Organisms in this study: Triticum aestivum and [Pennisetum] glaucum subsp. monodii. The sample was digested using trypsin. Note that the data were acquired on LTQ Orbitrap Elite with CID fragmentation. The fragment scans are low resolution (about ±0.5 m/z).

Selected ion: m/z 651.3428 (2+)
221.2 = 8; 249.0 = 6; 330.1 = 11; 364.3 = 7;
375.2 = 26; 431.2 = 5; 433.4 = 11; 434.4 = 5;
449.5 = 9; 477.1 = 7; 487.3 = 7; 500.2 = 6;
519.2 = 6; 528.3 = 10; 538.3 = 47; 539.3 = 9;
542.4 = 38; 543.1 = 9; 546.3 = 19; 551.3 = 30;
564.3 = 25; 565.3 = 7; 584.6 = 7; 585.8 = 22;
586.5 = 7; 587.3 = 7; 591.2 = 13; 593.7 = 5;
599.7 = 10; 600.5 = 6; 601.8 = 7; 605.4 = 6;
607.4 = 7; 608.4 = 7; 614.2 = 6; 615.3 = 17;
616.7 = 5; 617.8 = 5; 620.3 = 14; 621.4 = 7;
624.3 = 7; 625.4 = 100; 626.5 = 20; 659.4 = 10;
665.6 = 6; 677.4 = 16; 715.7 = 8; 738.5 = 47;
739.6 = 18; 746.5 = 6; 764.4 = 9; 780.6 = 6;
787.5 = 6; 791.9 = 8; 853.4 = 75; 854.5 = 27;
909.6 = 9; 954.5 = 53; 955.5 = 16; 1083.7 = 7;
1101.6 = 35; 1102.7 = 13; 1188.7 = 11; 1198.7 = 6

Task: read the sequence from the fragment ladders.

With m/z 651.3428 and charge 2+, the precursor has a neutral mass of 1300.671 Da.

y ions, from the C-terminus, starting at water plus a proton (19.018):
y? 375.2: +356.2 = residues left unassigned
y? 538.3: +163.1 = Y
y? 625.4: +87.1 = S
y? 738.5: +113.1 = L/I
y? 853.4: +114.9 = D
y? 954.5: +101.1 = T
y? 1101.6: +147.1 = F
y? 1188.7: +87.1 = S
Subtract the last y ion from the whole peptide (MH+): 113.0 = L/I

From a start of one proton (1.007), the b ions read from the N-terminal end:
b? 449.5: +448.5 = residues left unassigned
b? 564.3: +114.8 = D
b? 677.4: +113.1 = L/I
b? 764.4: +87.0 = S

These steps get as far as LSFTDLSY{356.2}, leaving the gaps open. L stands for leucine or isoleucine, which have the same mass.

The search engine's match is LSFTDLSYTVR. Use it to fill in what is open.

356.2 = TVR (calculated 356.217)
Calculated mass 1300.666 Da; observed 1300.671 Da.

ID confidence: very strong
Ions assigned: y(5) at 625.4, y(7) at 853.4, y(8) at 954.5, y(6) at 738.5, y(4) at 538.3, y(9)-H2O²⁺ at 542.4, y(9) at 1101.6, y(9)²⁺ at 551.3, y(7) 13C at 854.5, y(3) at 375.2, b(5) at 564.3, y(10)-H2O²⁺ at 585.8, y(5) 13C at 626.5, b(5)-H2O at 546.3, y(6) 13C at 739.6, b(6) at 677.4, y(8) 13C at 955.5, y(9) 13C at 1102.7, b(3)-H2O at 330.1, y(10) at 1188.7, b(6)-H2O at 659.4, y(4) 13C at 539.3, b(4) at 449.5, b(7) at 764.4, b(5) 13C at 565.3, y(5)-H2O at 607.4, y(9)-H2O at 1083.7, b(7)-H2O at 746.5, b(4)-H2O at 431.2